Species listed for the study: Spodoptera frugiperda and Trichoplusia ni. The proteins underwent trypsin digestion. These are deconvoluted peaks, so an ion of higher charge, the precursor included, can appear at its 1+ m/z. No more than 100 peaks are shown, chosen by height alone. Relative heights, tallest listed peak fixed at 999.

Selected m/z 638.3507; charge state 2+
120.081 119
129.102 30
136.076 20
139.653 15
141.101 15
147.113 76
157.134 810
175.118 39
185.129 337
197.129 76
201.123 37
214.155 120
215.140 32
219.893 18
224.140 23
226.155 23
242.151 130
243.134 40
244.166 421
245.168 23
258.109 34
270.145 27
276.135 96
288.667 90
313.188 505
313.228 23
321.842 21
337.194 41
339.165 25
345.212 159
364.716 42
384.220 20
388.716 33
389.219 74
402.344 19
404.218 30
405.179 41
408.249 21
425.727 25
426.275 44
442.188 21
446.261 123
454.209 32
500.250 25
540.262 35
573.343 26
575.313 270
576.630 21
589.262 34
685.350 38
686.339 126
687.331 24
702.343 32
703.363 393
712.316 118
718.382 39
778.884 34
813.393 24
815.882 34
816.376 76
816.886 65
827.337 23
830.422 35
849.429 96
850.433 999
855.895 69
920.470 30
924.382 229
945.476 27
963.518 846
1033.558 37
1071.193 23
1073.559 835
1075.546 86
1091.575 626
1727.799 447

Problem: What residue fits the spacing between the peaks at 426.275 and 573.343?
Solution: The peaks are 147.068 apart, matching phenylalanine (F) with residue mass 147.068.

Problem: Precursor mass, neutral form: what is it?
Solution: 1274.687 Da, where the mass equals 2 times (m/z − 1.00728).

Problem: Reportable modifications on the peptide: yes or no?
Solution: No, none to report.

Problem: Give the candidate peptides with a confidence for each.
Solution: AIQLFQETTPK
Confidence: near certain

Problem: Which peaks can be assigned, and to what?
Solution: {"147.113": "y1", "244.166": "y2", "345.212": "y3", "446.261": "y4", "703.363": "y6", "850.433": "y7", "963.518": "y8", "1091.575": "y9", "185.129": "b2", "313.188": "b3", "426.275": "b4", "573.343": "b5", "129.102": "y1-H2O", "226.155": "y2-H2O", "685.350": "y6-H2O", "686.339": "y6-NH3", "1073.559": "y9-H2O", "157.134": "a2", "214.155": "internal IQ-CO", "242.151": "internal IQ", "258.109": "internal QE", "276.135": "internal FQ", "389.219": "internal QLF", "405.179": "internal FQE", "120.081": "imm F", "245.168": "y2 M+1"}

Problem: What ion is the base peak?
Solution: m/z 850.433 represents y7, namely the last 7 residues (FQETTPK), charge 1+.

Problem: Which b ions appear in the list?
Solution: b2, b3, b4 and b5.